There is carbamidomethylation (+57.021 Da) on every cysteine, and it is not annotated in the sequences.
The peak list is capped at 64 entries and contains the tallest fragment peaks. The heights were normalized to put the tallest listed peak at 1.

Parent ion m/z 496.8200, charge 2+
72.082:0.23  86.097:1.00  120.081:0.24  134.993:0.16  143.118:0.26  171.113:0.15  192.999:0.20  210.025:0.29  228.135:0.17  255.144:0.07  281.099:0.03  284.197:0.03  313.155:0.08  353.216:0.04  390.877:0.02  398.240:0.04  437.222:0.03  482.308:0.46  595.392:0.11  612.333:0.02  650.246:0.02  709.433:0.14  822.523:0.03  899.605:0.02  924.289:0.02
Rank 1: GLLNLPLPR (45%); or GLLNLPIPR (45%)
Neutral mass: 991.625 Da
Ions assigned (best match):
* 482.308 = y_4
* 595.392 = y_5
* 709.433 = y_6
* 822.523 = y_7
* 171.113 = b_2
* 284.197 = b_3
* 398.240 = b_4
* 255.144 = y_2-NH3
* 143.118 = a_2
* 228.135 = internal LN
* 86.097 = L/I immonium

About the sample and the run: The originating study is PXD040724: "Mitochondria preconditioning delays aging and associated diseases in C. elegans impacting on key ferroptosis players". Sampled organism(s): Caenorhabditis elegans. Sample details: material: whole worms; extract: tryptic digest of worm lysate. Proteolytic enzyme: trypsin. Recorded on Q Exactive.